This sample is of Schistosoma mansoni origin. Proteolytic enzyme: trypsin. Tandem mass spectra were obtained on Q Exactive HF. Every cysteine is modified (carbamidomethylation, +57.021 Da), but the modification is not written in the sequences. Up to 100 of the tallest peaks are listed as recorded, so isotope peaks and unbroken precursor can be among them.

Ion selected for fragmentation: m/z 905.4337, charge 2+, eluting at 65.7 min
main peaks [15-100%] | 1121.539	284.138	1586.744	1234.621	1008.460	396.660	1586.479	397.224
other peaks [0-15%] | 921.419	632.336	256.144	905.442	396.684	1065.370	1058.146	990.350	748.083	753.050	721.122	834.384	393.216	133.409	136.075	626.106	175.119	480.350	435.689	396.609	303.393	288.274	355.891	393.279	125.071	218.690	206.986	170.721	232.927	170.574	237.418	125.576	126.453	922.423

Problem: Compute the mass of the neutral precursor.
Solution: (m/z − 1.00728) × 2 = 1808.853 Da.

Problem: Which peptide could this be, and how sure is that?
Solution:
- EYPWILSSSDDQTIR, very strong, 99%

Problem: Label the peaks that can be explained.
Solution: 175.119 is y1 +R | 632.336 is y5 | 834.384 is y7 +SD | 921.419 is y8 +S | 1008.460 is y9 +S | 1121.539 is y10 +L | 1234.621 is y11 +I | 256.144 is int PW-28 | 284.138 is int PW | 397.224 is int PWI | 136.075 is imm(Y) | 922.423 is y8 isotope